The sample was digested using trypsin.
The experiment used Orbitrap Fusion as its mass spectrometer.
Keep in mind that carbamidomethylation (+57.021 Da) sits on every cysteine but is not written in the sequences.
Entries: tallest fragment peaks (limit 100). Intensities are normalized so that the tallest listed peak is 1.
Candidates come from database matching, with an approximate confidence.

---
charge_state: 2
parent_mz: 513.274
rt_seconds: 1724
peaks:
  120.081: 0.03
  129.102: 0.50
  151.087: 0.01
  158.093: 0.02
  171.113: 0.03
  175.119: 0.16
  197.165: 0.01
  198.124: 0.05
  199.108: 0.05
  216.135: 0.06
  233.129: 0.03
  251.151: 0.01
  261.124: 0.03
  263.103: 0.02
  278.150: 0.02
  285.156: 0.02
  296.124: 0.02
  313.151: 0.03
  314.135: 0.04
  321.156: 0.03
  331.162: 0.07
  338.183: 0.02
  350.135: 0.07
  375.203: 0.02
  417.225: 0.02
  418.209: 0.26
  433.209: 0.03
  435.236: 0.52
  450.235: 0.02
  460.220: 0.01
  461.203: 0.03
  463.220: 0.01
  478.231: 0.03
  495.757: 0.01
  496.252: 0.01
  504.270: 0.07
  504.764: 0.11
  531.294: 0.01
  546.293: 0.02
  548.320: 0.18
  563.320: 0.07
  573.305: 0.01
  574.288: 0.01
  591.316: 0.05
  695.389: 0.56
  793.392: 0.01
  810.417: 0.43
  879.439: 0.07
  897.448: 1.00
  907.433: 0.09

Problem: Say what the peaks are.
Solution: F immonium = 120.081, y1-NH3 = 158.093, y1 = 175.119, b2-H2O = 198.124, b2-NH3 = 199.108, b2 = 216.135, int. PY-CO = 233.129, int. PY = 261.124, int. DF = 263.103, b3-H2O = 313.151, b3-NH3 = 314.135, y2-NH3 = 321.156, b3 = 331.162, y2 = 338.183, int. SDF = 350.135, y3-H2O = 417.225, y3-NH3 = 418.209, y3 = 435.236, a4 = 450.235, b4-H2O = 460.220, b4-NH3 = 461.203, int. SDFI = 463.220, b4 = 478.231, precursor-H2O++ = 504.270, precursor-NH3++ = 504.764, y4-NH3 = 531.294, y4 = 548.320, a5 = 563.320, b5-H2O = 573.305, b5-NH3 = 574.288, b5 = 591.316, y5 = 695.389, y6-NH3 = 793.392, y6 = 810.417, y7-H2O = 879.439, y7 = 897.448

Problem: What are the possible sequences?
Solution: KSDFIPYR
Probability: 0.99

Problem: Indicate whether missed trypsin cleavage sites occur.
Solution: 1 missed, following K1.

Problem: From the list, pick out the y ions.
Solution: y1, y2, y3, y4, y5, y6 and y7.

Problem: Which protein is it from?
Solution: Kinesin-like protein KIF1C (KIF1C, O43896), residues 294 to 301.

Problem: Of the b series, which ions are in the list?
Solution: b2, b3, b4 and b5.